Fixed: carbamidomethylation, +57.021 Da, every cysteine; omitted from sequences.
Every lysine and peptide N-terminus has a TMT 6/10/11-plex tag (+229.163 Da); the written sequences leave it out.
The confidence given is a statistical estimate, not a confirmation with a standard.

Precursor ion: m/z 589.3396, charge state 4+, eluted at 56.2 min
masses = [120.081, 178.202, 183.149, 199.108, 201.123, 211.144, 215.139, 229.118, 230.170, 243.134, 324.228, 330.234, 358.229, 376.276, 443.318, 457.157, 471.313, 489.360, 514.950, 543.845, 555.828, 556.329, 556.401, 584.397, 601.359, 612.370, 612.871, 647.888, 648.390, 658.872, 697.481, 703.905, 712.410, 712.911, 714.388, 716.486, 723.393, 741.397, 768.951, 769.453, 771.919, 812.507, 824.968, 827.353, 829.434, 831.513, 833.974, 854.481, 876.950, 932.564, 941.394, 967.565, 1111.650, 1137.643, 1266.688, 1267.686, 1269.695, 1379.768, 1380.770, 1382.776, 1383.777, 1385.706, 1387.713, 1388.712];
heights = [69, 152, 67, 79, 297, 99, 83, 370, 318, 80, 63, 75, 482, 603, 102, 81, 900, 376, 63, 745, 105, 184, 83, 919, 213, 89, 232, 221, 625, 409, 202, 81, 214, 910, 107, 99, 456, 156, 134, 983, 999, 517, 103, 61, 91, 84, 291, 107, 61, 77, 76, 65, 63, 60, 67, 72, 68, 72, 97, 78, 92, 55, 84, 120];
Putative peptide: QLLIDPEDDVRDNILK (confident, 99%)
Modifications: only the fixed ones
Chemical formula: C98[13C]8H178N24[15N]2O33
Precursor error: +1.5 ppm
Bond coverage: 14 of 15
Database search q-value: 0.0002
Residues the ladder does not order: V10-R11
Fragment assignments: y1 376.276; y2 489.360; y4 716.486; y5 831.513; y7^2 543.845; y8^2 601.359; y9^2 658.872; y10^2 723.393; y11^2 771.919; y11^3 514.950; y12^2 829.434; b1 358.229; b2 471.313; b3 584.397; b4 697.481; b5 812.507; b13^2 876.950; y10-H2O^2 714.388; a1 330.234; a2 443.318; a3 556.401; internal ID-CO 201.123; internal ID 229.118; internal DPED 457.157; whole tag 230.170

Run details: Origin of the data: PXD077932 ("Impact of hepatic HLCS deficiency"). Origin (species): Mus musculus. Digested with trypsin. The fragmentation method was HCD, and the measurements were made on Orbitrap Fusion Lumos.